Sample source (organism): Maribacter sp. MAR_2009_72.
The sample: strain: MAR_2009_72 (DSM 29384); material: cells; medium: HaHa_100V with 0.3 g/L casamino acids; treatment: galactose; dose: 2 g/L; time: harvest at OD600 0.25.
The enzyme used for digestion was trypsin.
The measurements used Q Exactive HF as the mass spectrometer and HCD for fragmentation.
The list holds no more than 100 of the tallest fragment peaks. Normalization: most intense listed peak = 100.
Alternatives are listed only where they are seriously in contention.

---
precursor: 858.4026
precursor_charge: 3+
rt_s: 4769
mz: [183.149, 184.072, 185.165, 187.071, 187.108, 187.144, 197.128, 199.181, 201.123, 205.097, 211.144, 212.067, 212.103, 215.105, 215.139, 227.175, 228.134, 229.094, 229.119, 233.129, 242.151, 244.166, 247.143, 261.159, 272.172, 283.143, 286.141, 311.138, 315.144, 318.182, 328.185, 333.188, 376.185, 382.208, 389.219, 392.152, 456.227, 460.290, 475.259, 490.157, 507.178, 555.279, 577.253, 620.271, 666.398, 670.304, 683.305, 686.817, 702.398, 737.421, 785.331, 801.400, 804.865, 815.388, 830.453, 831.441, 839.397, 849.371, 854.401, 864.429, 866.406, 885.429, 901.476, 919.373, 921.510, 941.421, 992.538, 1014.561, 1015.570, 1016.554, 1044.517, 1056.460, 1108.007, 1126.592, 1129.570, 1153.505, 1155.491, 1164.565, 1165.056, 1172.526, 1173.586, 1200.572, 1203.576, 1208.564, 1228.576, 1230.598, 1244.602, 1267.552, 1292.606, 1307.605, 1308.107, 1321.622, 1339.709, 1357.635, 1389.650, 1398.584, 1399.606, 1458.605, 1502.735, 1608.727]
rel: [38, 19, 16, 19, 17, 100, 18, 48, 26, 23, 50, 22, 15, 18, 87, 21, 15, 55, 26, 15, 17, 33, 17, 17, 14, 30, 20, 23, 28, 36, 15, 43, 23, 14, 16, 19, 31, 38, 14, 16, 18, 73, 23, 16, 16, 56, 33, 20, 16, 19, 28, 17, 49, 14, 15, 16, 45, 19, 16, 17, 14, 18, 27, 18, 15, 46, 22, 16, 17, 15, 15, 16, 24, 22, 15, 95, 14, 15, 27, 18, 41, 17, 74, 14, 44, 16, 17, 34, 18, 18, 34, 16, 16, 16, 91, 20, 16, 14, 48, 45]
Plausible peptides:
#1 NNYDLFVVPLMNPDGVDN[+0.9840]GHWR (confidence 99%)
Molecular formula: C115H165N31O35S
Error: +2.1 ppm
Cleavages seen: 14 of 21
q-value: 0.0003
Measured neutral mass: 2572.186 Da
Stretches of unproven order: F6-V7, P9-L10, G15-V16, G19-R22
Annotation:
212.067  b2-17
229.094  b2
376.185  internal DLF
392.152  b3
456.227  internal PLMN
475.259  internal DLFV
490.157  b4-17
507.178  b4
555.279  y4
577.253  y10^2+
620.271  b5
670.304  y5
785.331  y6
804.865  y14^2+
849.371  b7-17
854.401  y15^2+
866.406  b7
941.421  y8
1044.517  b9-18
1056.460  y9
1153.505  y10
1267.552  y11
1398.584  y12
1608.727  y14